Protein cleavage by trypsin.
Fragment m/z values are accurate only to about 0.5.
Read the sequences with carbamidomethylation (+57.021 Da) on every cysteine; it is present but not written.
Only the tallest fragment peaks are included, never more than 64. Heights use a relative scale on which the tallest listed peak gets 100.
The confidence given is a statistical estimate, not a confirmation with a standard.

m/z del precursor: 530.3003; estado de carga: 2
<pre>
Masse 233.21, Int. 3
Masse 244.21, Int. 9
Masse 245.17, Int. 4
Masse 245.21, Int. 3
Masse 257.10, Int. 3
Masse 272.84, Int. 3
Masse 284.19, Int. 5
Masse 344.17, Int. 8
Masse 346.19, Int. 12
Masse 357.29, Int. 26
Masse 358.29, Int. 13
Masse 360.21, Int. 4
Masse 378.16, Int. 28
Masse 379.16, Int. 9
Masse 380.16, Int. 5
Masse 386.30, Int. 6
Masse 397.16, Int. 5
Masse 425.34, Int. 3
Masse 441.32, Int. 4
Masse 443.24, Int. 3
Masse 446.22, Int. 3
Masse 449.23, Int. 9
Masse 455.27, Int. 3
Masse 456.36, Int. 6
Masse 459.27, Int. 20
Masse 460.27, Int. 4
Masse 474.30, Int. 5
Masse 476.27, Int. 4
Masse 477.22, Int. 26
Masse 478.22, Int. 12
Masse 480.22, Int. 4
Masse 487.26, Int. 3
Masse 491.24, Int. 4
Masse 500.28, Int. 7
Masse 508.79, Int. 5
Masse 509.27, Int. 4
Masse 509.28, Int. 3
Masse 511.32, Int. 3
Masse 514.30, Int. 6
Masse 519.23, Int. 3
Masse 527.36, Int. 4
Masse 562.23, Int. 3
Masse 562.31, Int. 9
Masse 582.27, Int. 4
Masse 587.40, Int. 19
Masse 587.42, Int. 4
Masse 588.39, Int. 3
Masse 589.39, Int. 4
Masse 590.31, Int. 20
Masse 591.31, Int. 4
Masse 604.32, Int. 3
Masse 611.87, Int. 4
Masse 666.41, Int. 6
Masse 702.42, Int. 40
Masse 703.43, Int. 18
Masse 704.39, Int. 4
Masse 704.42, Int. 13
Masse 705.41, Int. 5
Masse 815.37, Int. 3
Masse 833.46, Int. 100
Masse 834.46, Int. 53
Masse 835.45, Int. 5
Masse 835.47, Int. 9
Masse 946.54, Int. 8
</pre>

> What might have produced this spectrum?
LIMDMVLPK
Chance of being right: 99%

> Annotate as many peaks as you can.
244.21 = y2, 357.29 = y3, 358.29 = b3, 455.27 = b4-H2O, 456.36 = y4, 587.40 = y5, 604.32 = b5, 702.42 = y6, 703.43 = b6, 704.39 = b6 13C, 815.37 = y7-H2O, 833.46 = y7, 834.46 = y7 13C, 946.54 = y8

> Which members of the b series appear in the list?
b3, b5 and b6.

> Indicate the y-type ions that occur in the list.
y2, y3, y4, y5, y6, y7 and y8.

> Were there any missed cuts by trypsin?
Count: 0.

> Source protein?
Vacuolar v-SNARE NYV1 (NYV1, Q12255), residues 49 to 57.